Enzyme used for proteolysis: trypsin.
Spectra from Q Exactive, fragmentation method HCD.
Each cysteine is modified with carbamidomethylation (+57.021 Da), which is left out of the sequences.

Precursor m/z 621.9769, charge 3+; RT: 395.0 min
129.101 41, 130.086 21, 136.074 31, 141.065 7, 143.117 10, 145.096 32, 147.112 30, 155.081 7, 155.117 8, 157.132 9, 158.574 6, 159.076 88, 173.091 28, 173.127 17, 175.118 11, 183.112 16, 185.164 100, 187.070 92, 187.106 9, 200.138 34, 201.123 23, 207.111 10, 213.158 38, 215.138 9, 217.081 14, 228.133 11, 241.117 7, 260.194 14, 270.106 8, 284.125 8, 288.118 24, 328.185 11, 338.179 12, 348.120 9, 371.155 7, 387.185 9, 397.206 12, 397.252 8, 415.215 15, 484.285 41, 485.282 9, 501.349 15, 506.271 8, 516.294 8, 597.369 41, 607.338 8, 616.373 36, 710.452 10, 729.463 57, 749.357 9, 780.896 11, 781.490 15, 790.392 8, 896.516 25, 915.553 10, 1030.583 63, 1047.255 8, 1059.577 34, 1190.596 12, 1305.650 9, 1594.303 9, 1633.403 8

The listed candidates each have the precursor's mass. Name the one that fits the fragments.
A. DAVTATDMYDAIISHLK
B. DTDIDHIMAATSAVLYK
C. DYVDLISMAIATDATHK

It is A, DAVTATDMYDAIISHLK. Count the b and y ions that match: 12 for A, 2 for B and 1 for C.

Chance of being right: 98%
Interpreted peaks: 129.101 = y1-H2O, 130.086 = y1-NH3, 136.074 = imm. Y, 147.112 = y1, 159.076 = a2, 187.070 = b2, 260.194 = y2, 270.106 = int(ATD-H2O), 288.118 = int(ATD), 338.179 = int(ISH), 348.120 = int(TDM), 387.185 = b4, 397.252 = y3, 484.285 = y4, 597.369 = y5, 710.452 = y6, 781.490 = y7, 896.516 = y8, 1059.577 = y9, 1305.650 = y11